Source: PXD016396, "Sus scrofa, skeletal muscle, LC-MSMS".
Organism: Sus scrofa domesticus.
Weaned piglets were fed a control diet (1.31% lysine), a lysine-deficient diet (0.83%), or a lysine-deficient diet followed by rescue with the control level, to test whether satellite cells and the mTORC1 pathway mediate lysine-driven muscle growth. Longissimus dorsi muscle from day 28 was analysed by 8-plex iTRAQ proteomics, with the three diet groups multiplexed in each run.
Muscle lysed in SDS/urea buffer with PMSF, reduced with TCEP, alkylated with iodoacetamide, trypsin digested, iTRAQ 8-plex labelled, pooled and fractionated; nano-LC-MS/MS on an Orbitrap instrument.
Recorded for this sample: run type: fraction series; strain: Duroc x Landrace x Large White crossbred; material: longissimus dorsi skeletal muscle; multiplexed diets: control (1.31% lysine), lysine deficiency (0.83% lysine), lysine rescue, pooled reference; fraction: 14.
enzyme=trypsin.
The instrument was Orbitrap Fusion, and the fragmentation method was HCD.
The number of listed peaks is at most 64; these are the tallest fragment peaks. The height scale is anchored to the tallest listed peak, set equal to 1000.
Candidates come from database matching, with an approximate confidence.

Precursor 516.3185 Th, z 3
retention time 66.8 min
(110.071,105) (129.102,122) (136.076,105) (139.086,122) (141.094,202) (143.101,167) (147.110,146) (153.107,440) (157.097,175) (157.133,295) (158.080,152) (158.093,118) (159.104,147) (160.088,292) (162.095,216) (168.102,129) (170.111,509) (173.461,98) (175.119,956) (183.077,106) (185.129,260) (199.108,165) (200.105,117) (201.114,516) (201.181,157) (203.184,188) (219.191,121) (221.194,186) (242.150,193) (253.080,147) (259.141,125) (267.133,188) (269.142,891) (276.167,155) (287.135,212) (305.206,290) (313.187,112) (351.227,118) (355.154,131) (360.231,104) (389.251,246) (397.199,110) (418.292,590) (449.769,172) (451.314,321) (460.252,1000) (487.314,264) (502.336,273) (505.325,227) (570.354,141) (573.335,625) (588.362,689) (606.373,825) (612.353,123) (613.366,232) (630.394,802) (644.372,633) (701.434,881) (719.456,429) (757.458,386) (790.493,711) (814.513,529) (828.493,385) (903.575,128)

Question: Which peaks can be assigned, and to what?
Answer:
m/z 175.119: y1
m/z 460.252: y4
m/z 573.335: y5
m/z 644.372: y6
m/z 757.458: y7
m/z 828.493: y8
m/z 418.292: b1
m/z 505.325: b2
m/z 606.373: b3
m/z 719.456: b4
m/z 790.493: b5
m/z 903.575: b6
m/z 158.093: y1-NH3
m/z 287.135: y2-NH3
m/z 487.314: b2-H2O
m/z 588.362: b3-H2O
m/z 129.102: internal-GV-CO
m/z 157.097: internal-GV
m/z 157.133: internal-IA-CO
m/z 185.129: internal-IA
m/z 242.150: internal-ALG

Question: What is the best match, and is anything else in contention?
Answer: [+304.2054]-LSTIALALGVER, firm

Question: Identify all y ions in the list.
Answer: y1, y4, y5, y6, y7 and y8.

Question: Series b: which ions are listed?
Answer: b1, b2, b3, b4, b5 and b6.

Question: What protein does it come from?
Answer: Serine/threonine-protein phosphatase 2A 65 kDa regulatory subunit A alpha isoform (PPP2R1A, P54612), residues 35 to 46 (shared; other genes: 26).